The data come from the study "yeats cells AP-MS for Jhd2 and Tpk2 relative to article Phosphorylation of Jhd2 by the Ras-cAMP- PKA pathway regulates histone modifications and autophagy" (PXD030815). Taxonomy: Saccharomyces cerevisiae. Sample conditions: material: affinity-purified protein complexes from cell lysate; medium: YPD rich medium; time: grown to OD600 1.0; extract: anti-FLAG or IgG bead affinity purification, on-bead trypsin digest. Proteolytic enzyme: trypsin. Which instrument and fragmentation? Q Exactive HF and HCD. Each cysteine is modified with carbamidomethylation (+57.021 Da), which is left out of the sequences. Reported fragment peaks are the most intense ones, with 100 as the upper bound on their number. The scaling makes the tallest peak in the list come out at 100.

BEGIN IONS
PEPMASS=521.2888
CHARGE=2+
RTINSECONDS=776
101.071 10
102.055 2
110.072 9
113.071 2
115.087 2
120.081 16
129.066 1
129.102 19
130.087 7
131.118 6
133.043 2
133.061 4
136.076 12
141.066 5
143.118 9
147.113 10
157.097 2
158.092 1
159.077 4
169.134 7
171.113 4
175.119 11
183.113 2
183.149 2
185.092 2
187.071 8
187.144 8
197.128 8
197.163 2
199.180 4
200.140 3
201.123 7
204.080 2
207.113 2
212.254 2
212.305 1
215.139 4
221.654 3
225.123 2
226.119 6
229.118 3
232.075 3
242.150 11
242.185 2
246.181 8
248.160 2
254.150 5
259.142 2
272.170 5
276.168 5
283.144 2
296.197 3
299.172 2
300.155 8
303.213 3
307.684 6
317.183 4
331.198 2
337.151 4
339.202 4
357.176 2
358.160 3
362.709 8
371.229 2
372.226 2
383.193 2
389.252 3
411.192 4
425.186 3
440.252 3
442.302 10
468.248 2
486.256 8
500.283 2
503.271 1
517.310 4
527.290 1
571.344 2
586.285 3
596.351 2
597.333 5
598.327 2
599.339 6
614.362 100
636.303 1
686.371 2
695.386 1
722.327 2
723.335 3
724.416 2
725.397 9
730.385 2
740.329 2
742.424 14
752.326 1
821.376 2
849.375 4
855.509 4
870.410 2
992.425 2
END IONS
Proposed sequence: ADIQPQLTR
Estimated confidence: very high
Not ruled out: none found
Modified residues: none
Chemical formula: C44H76N14O15
Calculated monoisotopic mass: 1040.5615 Da
Error: +1.5 ppm
Intensity explained: 43%
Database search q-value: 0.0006
Protein match: Chorismate synthase ARO2 (ARO2, P28777)
Location: 37-45
Precursor neutral mass: 1040.563 Da
Specificity: one end was not made by the enzyme
Stretches of unproven order: A1-D2
Ions assigned: 614.362 y5 | 742.424 y6 | 175.119 y1 | 101.071 Q immonium | 725.397 y6-NH3 | 300.155 b3 | 187.071 b2 | 362.709 y6-H2O²⁺ | 307.684 y5²⁺ | 597.333 y5-NH3 | 276.168 y2 | 517.310 y4 | 159.077 a2 | 855.509 y7 | 339.202 IQP internal | 411.192 b4-NH3 | 389.252 y3 | 440.252 PQLT internal | 357.176 DIQ internal | 372.226 y3-NH3 | 500.283 y4-NH3 | 724.416 y6-H2O | 596.351 y5-H2O | 259.142 y2-NH3 | 299.172 y5-NH3²⁺ | 158.092 y1-NH3 | 636.303 b6-NH3